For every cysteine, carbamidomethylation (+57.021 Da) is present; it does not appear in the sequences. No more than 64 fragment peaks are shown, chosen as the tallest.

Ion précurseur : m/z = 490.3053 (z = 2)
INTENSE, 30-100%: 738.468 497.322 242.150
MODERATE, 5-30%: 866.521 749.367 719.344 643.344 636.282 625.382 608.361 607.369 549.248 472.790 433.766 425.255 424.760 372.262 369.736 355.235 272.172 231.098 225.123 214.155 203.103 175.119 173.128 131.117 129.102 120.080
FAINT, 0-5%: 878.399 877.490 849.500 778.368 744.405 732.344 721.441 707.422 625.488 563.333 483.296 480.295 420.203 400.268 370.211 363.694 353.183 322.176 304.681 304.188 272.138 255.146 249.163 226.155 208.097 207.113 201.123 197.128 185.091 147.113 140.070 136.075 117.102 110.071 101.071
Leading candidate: LQLQPKPR
Confidence: confident, 99%
Chemical formula: C44H78N14O11
Precursor error: -1.4 ppm
Share of listed intensity explained: 64%
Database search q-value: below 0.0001
Protein: Hydroxysteroid dehydrogenase-like protein 2 (HSDL2, Q6YN16)
Position in protein: 299-306
Species: Homo sapiens
Precursor neutral mass: 978.596 Da
Residues the ladder does not order: none
Peak annotations: 101.071 (immonium Q); 175.119 (y1); 214.155 (a2); 225.123 (b2-NH3); 226.155 (internal-PK); 242.150 (b2); 249.163 (y4^2); 255.146 (y2-NH3); 272.172 (y2); 304.681 (y5-NH3^2); 355.235 (b3); 369.736 (y6^2); 370.211 (internal-QLQ); 400.268 (y3); 425.255 (y7-NH3^2); 433.766 (y7^2); 480.295 (y4-NH3); 483.296 (b4); 497.322 (y4); 608.361 (y5-NH3); 625.382 (y5); 721.441 (y6-NH3); 738.468 (y6); 849.500 (y7-NH3); 866.521 (y7)

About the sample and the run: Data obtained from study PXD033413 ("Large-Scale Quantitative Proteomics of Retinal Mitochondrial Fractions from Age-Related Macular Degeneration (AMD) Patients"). The sample comes from Homo sapiens. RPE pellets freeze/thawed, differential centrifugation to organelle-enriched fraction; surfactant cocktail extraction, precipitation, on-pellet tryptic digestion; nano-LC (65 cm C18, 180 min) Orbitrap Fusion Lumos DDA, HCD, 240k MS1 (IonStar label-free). Experimental condition: material: retinal pigment epithelium, organelle-enriched fraction; clinical group: early AMD (Minnesota Grading System stage 2). The digestion used trypsin. Note that the instrument was Orbitrap Fusion Lumos.